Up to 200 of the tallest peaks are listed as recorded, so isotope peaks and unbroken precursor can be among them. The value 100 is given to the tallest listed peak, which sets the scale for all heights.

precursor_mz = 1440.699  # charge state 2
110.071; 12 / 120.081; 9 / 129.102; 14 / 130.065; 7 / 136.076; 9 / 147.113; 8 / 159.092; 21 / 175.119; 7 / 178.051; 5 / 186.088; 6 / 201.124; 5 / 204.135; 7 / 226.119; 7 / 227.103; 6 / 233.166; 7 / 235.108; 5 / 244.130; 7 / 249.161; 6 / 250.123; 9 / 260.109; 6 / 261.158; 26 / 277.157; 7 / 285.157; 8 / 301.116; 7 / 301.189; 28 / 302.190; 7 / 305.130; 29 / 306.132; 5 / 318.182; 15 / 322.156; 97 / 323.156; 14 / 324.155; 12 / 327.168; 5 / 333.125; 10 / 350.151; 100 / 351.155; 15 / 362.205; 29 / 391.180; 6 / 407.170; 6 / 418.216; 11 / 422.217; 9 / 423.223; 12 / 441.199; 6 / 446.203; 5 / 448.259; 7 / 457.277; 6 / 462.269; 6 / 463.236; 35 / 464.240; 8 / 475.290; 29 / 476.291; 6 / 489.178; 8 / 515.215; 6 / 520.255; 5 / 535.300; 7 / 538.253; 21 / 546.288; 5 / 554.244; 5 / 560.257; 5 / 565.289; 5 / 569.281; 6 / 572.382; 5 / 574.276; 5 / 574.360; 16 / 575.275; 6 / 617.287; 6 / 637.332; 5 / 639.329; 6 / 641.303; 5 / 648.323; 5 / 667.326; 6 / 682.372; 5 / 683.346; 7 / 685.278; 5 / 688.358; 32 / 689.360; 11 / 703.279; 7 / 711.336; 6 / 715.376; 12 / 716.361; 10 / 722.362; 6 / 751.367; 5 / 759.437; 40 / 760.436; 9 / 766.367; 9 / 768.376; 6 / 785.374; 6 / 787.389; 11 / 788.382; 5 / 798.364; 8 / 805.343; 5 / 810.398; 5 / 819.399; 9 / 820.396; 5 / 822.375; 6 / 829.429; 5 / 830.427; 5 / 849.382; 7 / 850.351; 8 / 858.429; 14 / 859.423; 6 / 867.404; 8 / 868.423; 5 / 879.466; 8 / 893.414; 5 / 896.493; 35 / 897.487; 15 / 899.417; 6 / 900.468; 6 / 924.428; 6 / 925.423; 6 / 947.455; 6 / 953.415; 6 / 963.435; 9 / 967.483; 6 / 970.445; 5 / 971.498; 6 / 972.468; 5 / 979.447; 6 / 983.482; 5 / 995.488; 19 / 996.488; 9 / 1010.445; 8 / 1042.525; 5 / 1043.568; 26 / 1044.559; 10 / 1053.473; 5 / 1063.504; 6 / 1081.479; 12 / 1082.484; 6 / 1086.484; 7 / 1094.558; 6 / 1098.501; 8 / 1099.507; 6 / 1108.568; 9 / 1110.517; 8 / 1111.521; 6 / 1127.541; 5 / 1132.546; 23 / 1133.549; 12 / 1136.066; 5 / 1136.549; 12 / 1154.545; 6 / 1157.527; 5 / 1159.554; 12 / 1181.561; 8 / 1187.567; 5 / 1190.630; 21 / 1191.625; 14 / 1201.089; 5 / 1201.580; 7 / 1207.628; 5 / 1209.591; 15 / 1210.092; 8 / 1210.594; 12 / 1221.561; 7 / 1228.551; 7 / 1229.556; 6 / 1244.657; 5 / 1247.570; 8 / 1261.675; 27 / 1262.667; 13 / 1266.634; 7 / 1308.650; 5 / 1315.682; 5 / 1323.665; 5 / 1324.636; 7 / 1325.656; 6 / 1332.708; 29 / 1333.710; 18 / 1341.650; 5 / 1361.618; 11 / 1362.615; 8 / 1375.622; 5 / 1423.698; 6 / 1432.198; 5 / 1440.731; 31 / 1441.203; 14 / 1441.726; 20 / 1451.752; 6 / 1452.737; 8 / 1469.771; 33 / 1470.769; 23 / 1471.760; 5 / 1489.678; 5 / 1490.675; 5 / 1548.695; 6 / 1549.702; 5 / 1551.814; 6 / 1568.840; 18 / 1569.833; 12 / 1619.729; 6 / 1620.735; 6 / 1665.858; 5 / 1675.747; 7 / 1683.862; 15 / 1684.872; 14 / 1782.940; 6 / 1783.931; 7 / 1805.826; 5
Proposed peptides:
1. WYLFGMGNEVDVHAAFFHGQVLTNK, probability 0.99
Calculated mass: 2879.3854 Da
Matched intensity: 49%
Bonds covered: 20 of 24
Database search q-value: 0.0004
Protein match: Ceruloplasmin (LOC113918504, A0A6J2CL08)
Location: 282-306
Taxon: Zalophus californianus
Neutral mass: 2879.383 Da
Residues whose order the peaks leave open: W1-Y2, G7-E9, G19-Q20
Fragment assignments: Imm-H = 110.071, Imm-F = 120.081, y1-H2O+ = 129.102, Imm-Y = 136.076, y1+ = 147.113, Imm-W = 159.092, internal GQ = 186.088, y2-NH3+ = 244.130, internal YL-CO = 249.161, y2+ = 261.158, internal YL = 277.157, internal GQV = 285.157, internal GNE = 301.116, internal LFG = 318.182, a2+ = 322.156, b2+ = 350.151, b2+ isotope = 351.155, y3+ = 362.205, internal HGQV = 422.217, y4-H2O+ = 457.277, b3+ = 463.236, b3+ isotope = 464.240, y4+ = 475.290, y4+ isotope = 476.291, y5+ = 574.360, a5+ = 639.329, b5+ = 667.326, y7+ = 759.437, y7+ isotope = 760.436, b6+ = 798.364, y8-NH3+ = 879.466, y8+ = 896.493, y9+ = 1043.568, b19-NH3++ = 1081.479, y21-NH3++ = 1127.541, y21++ = 1136.066, y10+ = 1190.630, y10+ isotope = 1191.625, y22-NH3++ = 1201.089, y22++ = 1209.591, y22++ isotope = 1210.092, y22++ 2nd isotope = 1210.594, y11-NH3+ = 1244.657, y11+ = 1261.675, y11+ isotope = 1262.667, y12-NH3+ = 1315.682, y12+ = 1332.708, y12+ isotope = 1333.710, precursor-NH3++ = 1432.198, y13-H2O+ = 1451.752, y13-NH3+ = 1452.737, y13+ = 1469.771, y13+ isotope = 1470.769, y13+ 2nd isotope = 1471.760, b13+ = 1548.695, b13+ isotope = 1549.702, y14-NH3+ = 1551.814, y14+ = 1568.840, y14+ isotope = 1569.833, b14+ = 1619.729, b14+ isotope = 1620.735, y15-H2O+ = 1665.858, y15+ = 1683.862, y15+ isotope = 1684.872, y16+ = 1782.940, y16+ isotope = 1783.931

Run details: Sample species: Zalophus californianus. Recorded for this sample: material: plasma, undepleted. The protein sample was treated with trypsin for digestion. The measurements were made on Orbitrap Fusion Lumos.